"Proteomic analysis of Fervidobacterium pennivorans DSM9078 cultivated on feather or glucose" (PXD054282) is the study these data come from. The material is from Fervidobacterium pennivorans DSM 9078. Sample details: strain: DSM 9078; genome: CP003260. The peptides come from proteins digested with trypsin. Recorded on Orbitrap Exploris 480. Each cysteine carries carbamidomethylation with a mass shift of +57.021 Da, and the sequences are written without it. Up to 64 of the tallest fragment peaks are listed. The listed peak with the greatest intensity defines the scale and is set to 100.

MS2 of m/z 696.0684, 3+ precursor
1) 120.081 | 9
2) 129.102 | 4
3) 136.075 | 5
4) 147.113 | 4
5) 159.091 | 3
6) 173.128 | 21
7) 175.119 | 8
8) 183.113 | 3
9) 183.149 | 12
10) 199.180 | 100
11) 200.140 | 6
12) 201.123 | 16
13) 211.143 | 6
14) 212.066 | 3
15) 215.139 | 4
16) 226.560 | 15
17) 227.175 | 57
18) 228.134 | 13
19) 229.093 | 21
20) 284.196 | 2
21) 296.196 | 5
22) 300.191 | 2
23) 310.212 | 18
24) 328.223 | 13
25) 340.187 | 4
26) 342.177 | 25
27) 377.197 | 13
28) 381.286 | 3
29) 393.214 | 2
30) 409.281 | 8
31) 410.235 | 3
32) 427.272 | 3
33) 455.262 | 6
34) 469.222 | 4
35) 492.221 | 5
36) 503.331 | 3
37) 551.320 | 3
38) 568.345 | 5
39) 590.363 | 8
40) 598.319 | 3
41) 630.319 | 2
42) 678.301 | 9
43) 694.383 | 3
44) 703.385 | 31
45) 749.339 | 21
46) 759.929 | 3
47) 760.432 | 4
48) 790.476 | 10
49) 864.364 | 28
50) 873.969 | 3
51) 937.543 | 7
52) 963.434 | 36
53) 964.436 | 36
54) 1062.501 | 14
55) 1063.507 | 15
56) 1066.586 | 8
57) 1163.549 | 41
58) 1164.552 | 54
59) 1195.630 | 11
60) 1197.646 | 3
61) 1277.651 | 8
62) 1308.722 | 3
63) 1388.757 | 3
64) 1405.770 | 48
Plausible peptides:
1. ILINNIPIEEFSLSSLRK (prob. 99%)
Modified residues: none
Molecular formula: C95H160N24O28
Theoretical neutral mass: 2085.1834 Da
Precursor error: -0.0 ppm
Bonds covered: 12 of 17
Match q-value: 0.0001
Source protein: ABC-type multidrug transport system, ATPase and permease component (Ferpe_1073, H9UCD6)
Location: 387-404
Observed mass: 2085.183 Da
Residues whose order the peaks leave open: S12-L13, S15-R17
Peak assignments:
a2+: 199.180
b2+: 227.175
y12+: 1405.770
y12++: 703.385
internal INN: 342.177
y10+: 1195.630
y7+: 790.476
immonium F: 120.081
y9+: 1066.586
y5+: 590.363
y8+: 937.543
y3-NH3++: 200.140
internal LINN: 455.262
b5+: 568.345
internal PIE: 340.187
y1+: 147.113
y13++ 13C: 760.432
y1-H2O+: 129.102
y11+: 1308.722
b5-NH3+: 551.320
y13++: 759.929
y12-NH3+: 1388.757
y10++: 598.319
y15++: 873.969
y12-H2O++: 694.383
y4+: 503.331
Likely also present: IITVVDAWDAMR/2 at m/z 695.36, with y1+ 175.119, b3+ 328.223, y3+ 377.197, y4+ 492.221, y5+ 678.301, y6+ 749.339, y7+ 864.364, y8+ 963.434, y9+ 1062.501, y10+ 1163.549